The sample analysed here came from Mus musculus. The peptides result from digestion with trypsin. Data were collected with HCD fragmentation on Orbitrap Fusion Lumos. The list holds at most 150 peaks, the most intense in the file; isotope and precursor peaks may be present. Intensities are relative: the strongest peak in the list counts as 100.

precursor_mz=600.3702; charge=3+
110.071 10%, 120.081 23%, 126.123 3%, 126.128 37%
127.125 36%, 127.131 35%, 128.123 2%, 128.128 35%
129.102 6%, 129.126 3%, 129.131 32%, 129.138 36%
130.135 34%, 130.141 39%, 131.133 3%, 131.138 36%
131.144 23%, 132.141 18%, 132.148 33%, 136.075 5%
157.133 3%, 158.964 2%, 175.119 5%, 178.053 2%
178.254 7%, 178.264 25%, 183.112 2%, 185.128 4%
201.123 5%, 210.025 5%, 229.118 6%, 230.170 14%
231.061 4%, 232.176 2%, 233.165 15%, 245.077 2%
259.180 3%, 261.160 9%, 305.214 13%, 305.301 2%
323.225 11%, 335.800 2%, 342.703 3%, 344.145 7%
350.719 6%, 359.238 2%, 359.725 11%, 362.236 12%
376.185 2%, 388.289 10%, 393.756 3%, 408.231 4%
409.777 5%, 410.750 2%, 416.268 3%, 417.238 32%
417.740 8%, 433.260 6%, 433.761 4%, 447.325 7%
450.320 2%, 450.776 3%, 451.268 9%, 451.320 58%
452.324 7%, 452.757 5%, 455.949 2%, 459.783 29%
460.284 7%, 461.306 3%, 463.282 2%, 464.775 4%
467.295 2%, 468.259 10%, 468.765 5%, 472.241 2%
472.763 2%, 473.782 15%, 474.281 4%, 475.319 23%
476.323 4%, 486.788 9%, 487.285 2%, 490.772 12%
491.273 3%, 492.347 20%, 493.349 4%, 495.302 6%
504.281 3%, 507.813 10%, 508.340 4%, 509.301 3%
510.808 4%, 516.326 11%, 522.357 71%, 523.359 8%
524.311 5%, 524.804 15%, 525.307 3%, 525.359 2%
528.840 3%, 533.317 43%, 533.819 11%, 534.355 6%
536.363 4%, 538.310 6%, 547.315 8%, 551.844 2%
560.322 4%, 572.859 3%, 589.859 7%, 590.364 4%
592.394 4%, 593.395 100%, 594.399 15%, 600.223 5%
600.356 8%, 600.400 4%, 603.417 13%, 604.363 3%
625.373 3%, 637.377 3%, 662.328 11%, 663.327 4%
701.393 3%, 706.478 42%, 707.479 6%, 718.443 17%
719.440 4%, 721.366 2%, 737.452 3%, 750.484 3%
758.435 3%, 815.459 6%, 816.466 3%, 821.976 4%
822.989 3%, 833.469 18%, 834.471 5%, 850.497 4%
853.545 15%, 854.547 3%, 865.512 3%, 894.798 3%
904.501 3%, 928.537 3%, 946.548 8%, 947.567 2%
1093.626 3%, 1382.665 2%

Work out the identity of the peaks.
ion	m/z
y1 +K[TMTpro]	451.320
y2 +A	522.357
y3 +A	593.395
y4 +L	706.478
y5 +F	853.545
b3 +GLK[TMTpro]	603.417
b4 +D	718.443
b4^2	359.725
b5 +D	833.469
b5^2	417.238
b6 +L	946.548
b6^2	473.782
b7 +F	1093.626
b7^2	547.315
b4-H2O^2	350.719
b5-H2O	815.459
b5-H2O^2	408.231
b6-H2O	928.537
b6-H2O^2	464.775
b7-H2O^2	538.310
internal LA-CO	157.133
internal LA	185.128
internal DL-CO	201.123
internal DL	229.118
internal DD	231.061
internal LF-CO	233.165
internal LF	261.160
internal DDL	344.145
internal DLF	376.185
imm F	120.081
tag ion	305.214
reporter	126.123
reporter	126.128
reporter	127.125
reporter	127.131
reporter	128.123
reporter	128.128
reporter	129.126
reporter	129.131
reporter	129.138
reporter	130.135
reporter	130.141
reporter	131.133
reporter	131.138
reporter	131.144
reporter	132.141
reporter	132.148
b5^2+i	417.740
y1+i	452.324
b6^2+i	474.281
y2+i	523.359
y3+i	594.399
y4+i	707.479
b4+i	719.440
b5-H2O+i	816.466
b5+i	834.471
y5+i	854.547

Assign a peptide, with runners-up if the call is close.
GLK[TMTpro]DDLFLAAK[TMTpro]
Confidence in the match: 99%